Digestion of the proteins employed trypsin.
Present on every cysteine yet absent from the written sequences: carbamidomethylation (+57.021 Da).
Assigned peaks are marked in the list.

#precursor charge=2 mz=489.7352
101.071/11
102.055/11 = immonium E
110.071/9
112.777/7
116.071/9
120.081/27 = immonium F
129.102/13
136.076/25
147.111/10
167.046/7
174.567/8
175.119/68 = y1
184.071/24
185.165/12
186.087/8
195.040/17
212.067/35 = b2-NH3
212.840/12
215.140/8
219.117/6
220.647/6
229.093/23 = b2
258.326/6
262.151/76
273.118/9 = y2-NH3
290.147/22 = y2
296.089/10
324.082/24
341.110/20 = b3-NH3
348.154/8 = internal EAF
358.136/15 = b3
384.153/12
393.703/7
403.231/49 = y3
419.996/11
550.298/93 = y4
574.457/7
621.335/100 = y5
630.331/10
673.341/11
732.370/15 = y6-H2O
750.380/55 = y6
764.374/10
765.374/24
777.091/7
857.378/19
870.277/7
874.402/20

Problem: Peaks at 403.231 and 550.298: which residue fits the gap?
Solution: Gap 147.067: phenylalanine (F), residue mass 147.068.

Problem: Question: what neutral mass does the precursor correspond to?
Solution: (m/z − 1.00728) × 2 = 977.456 Da.

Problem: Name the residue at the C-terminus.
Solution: Arginine (R).

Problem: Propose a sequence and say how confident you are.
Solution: NNEAFIDR - 99%

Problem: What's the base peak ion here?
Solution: The annotation at m/z 621.335 is y5, which stands for the last 5 residues (AFIDR), charge 1+.